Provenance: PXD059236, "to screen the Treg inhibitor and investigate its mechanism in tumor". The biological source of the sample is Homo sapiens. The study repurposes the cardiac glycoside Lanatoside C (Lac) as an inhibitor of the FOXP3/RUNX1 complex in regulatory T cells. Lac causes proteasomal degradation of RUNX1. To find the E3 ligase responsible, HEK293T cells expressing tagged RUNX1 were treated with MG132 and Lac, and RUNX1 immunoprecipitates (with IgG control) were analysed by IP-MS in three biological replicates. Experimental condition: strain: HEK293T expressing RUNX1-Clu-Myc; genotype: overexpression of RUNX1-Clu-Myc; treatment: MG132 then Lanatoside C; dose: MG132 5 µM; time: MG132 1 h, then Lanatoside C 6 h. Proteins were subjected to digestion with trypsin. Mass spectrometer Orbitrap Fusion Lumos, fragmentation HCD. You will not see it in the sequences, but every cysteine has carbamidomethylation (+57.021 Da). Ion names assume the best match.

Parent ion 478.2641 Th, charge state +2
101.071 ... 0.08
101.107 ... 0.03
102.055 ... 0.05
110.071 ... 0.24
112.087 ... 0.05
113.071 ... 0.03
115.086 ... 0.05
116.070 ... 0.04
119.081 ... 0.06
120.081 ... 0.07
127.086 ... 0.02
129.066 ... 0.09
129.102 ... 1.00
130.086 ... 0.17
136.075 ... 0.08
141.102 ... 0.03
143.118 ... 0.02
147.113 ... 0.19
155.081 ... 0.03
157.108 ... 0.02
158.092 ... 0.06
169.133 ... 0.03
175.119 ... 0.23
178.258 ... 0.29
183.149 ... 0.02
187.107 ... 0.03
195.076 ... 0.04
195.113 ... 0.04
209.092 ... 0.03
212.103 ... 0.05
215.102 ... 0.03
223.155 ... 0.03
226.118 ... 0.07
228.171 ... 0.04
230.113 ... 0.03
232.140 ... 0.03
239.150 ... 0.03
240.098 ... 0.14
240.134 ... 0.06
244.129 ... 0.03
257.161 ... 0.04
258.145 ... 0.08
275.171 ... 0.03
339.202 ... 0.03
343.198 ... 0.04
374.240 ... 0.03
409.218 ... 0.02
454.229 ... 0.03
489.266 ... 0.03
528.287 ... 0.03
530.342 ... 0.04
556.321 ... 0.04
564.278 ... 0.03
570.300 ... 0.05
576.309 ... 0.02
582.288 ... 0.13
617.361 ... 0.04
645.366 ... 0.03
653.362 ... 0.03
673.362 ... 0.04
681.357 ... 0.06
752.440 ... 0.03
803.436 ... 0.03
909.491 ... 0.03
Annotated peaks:
  147.113 y1 +K
  275.171 y2 +Q
  374.240 y3 +V
  489.266 y4 +D
  617.361 y5 +K
  240.098 b2 +[Gln->pyro-Glu]-QQ
  582.288 b5 +VKD
  681.357 b6 +V
  129.102 y1-H2O
  130.086 y1-NH3
  257.161 y2-H2O
  258.145 y2-NH3
  564.278 b5-H2O
  212.103 a2
  653.362 a6
  343.198 int(VKD)
  101.071 imm. Q
  101.107 imm. K
First choice: [Gln->pyro-Glu]-QQVKDVQK
Posterior probability: 99%
Not ruled out: -
Calculated mass: 954.5134 Da
Precursor mass error: +0.2 ppm
Backbone bonds with an ion: 6 of 7
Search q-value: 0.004
Order taken from the database: Q1-Q2